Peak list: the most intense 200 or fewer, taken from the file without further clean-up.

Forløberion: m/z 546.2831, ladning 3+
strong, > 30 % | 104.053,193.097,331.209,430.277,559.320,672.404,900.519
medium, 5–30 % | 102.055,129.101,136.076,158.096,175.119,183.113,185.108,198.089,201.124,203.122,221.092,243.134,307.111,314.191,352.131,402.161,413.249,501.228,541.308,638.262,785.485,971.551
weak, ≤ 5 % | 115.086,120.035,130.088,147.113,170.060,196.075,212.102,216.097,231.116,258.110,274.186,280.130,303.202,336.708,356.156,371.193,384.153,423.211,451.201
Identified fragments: 102.06 (imm(E)); 104.05 (imm(M)); 136.08 (imm(Y)); 175.12 (y1+); 193.10 (a2+); 198.09 (internal GSA-H2O); 203.12 (internal MV-CO); 216.10 (internal GSA); 221.09 (b2+); 231.12 (internal MV); 243.13 (internal LE); 258.11 (internal AAD); 274.19 (y2+); 331.21 (y3+); 336.71 (y6++); 352.13 (b3+); 371.19 (internal AADL); 413.25 (y4-NH3+); 430.28 (y4+); 451.20 (b4+); 541.31 (y5-H2O+); 559.32 (y5+); 672.40 (y6+); 785.49 (y7+); 900.52 (y8+); 971.55 (y9+)
Shortlist: {"GYMVGSAADLLEVGVR": 0.99}
Theoretical neutral mass: 1635.8290 Da | Mass error: -1.0 ppm | Cleavages seen: 12 of 15

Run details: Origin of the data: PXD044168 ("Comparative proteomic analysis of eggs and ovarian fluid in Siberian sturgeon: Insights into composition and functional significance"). Taxon: Acipenser baerii. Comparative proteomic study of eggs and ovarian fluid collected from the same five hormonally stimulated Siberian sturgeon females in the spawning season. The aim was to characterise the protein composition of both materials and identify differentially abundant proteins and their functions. The proteins were cleaved with trypsin. Instrument: Orbitrap Exploris 480.